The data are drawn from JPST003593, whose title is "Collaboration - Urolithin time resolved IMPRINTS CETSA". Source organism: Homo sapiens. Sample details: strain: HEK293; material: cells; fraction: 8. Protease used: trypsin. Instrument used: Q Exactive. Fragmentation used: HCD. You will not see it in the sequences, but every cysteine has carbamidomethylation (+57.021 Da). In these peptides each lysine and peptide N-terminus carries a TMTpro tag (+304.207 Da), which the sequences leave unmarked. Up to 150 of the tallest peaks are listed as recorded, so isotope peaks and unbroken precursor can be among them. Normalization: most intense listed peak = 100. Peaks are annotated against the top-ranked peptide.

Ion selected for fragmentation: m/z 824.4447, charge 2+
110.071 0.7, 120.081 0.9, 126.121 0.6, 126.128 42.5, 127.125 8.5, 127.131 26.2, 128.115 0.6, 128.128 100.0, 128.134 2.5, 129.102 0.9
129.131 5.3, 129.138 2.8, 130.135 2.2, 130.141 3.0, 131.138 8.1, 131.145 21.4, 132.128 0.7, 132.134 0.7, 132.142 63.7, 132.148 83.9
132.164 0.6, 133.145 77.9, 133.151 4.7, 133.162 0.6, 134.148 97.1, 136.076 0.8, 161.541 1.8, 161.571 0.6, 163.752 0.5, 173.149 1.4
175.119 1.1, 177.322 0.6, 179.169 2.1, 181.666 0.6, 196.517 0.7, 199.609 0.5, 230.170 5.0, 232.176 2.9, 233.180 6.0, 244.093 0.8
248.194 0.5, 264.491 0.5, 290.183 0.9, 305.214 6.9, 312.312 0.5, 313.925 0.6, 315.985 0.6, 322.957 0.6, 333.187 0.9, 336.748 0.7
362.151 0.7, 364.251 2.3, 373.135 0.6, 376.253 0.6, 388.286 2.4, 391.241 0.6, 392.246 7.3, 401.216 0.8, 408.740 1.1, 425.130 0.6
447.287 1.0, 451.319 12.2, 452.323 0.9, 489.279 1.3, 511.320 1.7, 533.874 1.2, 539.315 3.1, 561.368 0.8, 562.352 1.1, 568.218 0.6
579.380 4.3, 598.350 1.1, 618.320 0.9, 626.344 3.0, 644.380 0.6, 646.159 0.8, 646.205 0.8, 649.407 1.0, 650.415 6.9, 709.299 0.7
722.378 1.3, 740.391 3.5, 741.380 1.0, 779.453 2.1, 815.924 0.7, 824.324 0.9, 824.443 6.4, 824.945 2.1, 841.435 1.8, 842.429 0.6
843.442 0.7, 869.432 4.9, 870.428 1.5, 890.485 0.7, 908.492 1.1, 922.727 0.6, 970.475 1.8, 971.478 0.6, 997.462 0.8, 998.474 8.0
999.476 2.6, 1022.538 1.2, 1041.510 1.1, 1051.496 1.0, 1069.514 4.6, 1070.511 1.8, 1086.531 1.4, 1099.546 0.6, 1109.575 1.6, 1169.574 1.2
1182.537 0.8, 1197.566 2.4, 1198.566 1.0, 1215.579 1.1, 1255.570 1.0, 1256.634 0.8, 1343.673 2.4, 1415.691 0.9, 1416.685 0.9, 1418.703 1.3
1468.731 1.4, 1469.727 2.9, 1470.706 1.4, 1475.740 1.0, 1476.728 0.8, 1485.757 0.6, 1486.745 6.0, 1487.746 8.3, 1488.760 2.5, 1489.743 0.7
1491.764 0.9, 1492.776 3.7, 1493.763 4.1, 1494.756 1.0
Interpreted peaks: 451.319 [y1]; 579.380 [y2]; 650.415 [y3]; 779.453 [y4]; 908.492 [y5]; 1022.538 [y6]; 1109.575 [y7]; 1256.634 [y8]; 392.246 [b1]; 539.315 [b2]; 626.344 [b3]; 740.391 [b4]; 869.432 [b5]; 998.474 [b6]; 1069.514 [b7]; 1197.566 [b8]; 561.368 [y2-18]; 562.352 [y2-17]; 890.485 [y5-18]; 722.378 [b4-18]; 1051.496 [b7-18]; 364.251 [a1]; 511.320 [a2]; 598.350 [a3]; 841.435 [a5]; 970.475 [a6]; 1041.510 [a7]; 1169.574 [a8]; 815.924 [p-17^2]; 824.443 [p^2]; 244.093 [internal-NE]; 373.135 [internal-NEE]; 120.081 [Imm-F]; 305.214 [intact tag]; 126.121 [reporter]; 126.128 [reporter]; 127.125 [reporter]; 127.131 [reporter]; 128.128 [reporter]; 128.134 [reporter]; 129.131 [reporter]; 129.138 [reporter]; 130.135 [reporter]; 130.141 [reporter]; 131.138 [reporter]; 131.145 [reporter]; 132.134 [reporter]; 132.142 [reporter]; 132.148 [reporter]; 133.145 [reporter]; 133.151 [reporter]; 134.148 [reporter]; 452.323 [y1 iso1]; 824.945 [p^2 iso1]; 870.428 [b5 iso1]; 971.478 [a6 iso1]; 999.476 [b6 iso1]; 1070.511 [b7 iso1]; 1198.566 [b8 iso1]
Best candidate: SFSNEEAQK, 0.99
Intensity explained: 87%
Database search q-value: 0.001
Protein: Peptidyl-prolyl cis-trans isomerase FKBP4 (FKBP4, Q02790)
Protein positions: 305-313
Taxon: Homo sapiens
Termini: one end was not made by the enzyme
Residues whose order the peaks leave open: none